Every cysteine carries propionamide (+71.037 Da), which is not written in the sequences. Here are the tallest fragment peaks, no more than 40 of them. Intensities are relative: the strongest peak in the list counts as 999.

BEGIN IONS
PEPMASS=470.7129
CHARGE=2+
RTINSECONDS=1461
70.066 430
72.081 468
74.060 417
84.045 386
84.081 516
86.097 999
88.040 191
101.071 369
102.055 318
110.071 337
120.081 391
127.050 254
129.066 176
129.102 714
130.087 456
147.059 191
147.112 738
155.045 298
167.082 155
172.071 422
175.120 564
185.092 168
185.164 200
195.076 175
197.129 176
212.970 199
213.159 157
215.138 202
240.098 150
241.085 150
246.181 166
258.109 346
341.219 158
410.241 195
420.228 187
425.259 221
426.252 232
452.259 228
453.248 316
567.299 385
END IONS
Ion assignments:
  147.112 y1
  246.181 y2
  420.228 y3
  567.299 y4
  172.071 b2
  129.102 y1-H2O
  130.087 y1-NH3
  155.045 b2-NH3
  72.081 imm(V)
  84.081 imm(K-NH3)
  88.040 imm(D)
  120.081 imm(F)
Top candidate: GNSDFCVK
Match confidence: high
Modifications: only the fixed ones
Molecular formula: C39H61N11O14S
Explained intensity: 39%
Backbone bonds with an ion: 5 of 7
Species: Bos taurus
Neutral mass: 939.411 Da

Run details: Origin (species): Bos taurus. Conditions of this sample: strain: German Holstein; material: kidney cortex and medulla; medium: total mixed ration, 15% crude protein. Digested with trypsin. For these measurements the instrument was Q Exactive HF.